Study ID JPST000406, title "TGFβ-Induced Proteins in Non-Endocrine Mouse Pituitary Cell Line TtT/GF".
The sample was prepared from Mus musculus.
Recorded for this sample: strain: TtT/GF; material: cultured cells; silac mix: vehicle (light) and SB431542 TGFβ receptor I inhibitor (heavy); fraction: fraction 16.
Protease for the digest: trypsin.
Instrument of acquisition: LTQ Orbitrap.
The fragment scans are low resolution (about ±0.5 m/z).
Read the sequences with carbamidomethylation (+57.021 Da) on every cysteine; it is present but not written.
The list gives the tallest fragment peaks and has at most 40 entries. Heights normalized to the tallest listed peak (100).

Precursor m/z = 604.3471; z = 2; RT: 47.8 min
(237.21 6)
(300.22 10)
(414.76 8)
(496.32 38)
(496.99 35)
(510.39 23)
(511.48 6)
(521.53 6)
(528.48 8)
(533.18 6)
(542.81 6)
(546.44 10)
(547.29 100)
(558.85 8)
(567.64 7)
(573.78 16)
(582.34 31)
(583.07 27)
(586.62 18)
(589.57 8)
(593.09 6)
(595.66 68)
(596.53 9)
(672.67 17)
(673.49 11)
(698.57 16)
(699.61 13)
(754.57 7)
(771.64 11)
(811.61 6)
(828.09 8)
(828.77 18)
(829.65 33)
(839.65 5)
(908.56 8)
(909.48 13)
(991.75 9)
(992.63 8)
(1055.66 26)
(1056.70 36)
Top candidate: DTYGVR[Label:13C(6)]PLFK[Label:13C(6)]
Confidence: 0.99
Other possibilities: n/a
Elemental formula: C44[13C]12H86N14O15
Precursor mass error: -0.3 ppm
Share of listed intensity explained: 54%
Cleavages seen: 8 of 9
From protein: Asparagine synthetase [glutamine-hydrolyzing] (Asns, Q61024)
Protein positions: 138-147
Order not fixed by the main ion series: P7-L8
Explained peaks: y2 300.22; y7++ 414.76; y8++ 496.32; y4 510.39; y4 13C 511.48; b9++ 528.48; y9++ 547.29; prec-H2O++ 595.66; y5 672.67; b6 698.57; y6-NH3 754.57; y6 771.64; y7-NH3 811.61; y7 828.77; b8 908.56; y8 991.75; b9 1055.66